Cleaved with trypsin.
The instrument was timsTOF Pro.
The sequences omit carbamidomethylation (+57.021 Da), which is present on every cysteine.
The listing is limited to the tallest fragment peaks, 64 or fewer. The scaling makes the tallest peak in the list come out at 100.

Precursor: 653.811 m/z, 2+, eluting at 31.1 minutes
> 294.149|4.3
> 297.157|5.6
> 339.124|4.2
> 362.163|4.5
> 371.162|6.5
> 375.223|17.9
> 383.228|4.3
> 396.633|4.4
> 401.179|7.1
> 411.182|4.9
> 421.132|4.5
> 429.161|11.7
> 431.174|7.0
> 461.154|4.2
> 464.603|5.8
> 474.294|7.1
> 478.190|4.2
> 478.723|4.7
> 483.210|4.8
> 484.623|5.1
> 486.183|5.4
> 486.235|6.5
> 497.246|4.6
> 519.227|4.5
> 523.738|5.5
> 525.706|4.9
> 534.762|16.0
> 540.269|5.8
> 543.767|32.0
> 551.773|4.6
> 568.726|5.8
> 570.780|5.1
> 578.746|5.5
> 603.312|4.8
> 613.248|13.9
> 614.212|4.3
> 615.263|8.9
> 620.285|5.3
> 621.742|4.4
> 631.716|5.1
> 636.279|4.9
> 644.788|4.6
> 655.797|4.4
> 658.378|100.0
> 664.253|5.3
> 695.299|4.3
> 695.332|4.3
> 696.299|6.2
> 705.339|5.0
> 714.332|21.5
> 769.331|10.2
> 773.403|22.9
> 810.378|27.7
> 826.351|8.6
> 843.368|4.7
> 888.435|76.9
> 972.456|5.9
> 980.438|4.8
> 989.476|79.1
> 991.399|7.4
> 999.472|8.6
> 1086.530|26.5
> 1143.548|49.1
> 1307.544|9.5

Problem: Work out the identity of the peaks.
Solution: 375.223 y3; 474.294 y4; 658.378 y6; 773.403 y7; 888.435 y8; 989.476 y9; 1086.530 y10; 543.767 y10++; 1143.548 y11; 972.456 y9-NH3; 486.235 y9-H2O++; 534.762 y10-H2O++; 401.179 b4-H2O; 383.228 int PSVV; 429.161 int PTDD; 613.248 int PTDDPS

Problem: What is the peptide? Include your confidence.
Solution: YGPTDDPSVVEK
Posterior probability: 99%
Alternative assignments: none found

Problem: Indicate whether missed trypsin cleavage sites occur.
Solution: No site was missed.